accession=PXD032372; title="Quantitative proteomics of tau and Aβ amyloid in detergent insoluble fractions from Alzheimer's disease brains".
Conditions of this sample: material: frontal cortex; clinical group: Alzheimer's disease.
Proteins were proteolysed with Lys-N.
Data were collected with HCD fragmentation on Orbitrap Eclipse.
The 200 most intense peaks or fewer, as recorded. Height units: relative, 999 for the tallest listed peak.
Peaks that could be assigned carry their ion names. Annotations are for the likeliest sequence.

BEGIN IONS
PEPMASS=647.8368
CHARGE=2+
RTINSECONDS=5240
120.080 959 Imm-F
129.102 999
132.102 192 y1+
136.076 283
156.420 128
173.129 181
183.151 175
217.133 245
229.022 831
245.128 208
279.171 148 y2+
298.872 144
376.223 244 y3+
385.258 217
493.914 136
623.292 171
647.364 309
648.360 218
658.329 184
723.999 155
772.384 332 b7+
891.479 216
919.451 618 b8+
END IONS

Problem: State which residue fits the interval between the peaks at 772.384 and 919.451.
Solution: Gap of 147.067 observed, consistent with residue mass 147.068 for phenylalanine (F).

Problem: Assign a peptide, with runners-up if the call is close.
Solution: KIAEESNFPFI, probability 99%

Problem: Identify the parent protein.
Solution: Vesicle-fusing ATPase (NSF, P46459), residues 555 to 565.